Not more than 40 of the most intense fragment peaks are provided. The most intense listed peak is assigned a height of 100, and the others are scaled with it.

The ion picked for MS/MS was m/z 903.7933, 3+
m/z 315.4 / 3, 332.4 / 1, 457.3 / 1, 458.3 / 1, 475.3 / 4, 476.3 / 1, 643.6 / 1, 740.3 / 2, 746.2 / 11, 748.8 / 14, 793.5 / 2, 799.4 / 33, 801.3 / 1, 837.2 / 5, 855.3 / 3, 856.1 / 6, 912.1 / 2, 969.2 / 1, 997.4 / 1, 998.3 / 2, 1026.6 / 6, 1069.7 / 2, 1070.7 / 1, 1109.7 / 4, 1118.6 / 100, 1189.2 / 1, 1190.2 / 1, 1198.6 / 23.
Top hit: NSLC[Carbamidomethyl]PSGGNILTPLLQQDC[Carbamidomethyl]HQK[TMT6plex] - 99%
Mods: carbamidomethylation on C4, carbamidomethylation on C19 and a TMT 6/10/11-plex tag on K22
Theoretical neutral mass: 2708.3577 Da
Share of listed intensity explained: 71%
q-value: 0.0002
Source protein: CD81 antigen (Cd81, P35762)
Protein's organism: Mus musculus
Precursor neutral mass: 2708.358 Da
Stretches of unproven order: N1-S2, S6-I10, L11-T12, P13-K22
Interpreted peaks: 315.4 b3 | 475.3 b4 | 476.3 b4 M+1 | 746.2 y18^3+ | 748.8 y10^2+ | 837.2 y20^3+ | 855.3 y12^2+ | 1069.7 y17^2+ | 1118.6 y18^2+ | 1198.6 y19^2+

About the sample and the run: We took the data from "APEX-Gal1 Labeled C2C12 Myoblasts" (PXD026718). The sample was taken from Mus musculus. Lysate methanol-precipitated, dissolved in urea, reduced with TCEP, alkylated with iodoacetamide, biotinylated proteins enriched on streptavidin beads, trypsin digested, TMT labeled and pooled; EASY PepMap RSLC C18 nanoLC on Orbitrap Fusion Tribrid. Protein cleavage by trypsin. Spectra from Orbitrap Fusion, fragmentation method CID. Fragment masses are of low resolution, good to about 0.5 m/z.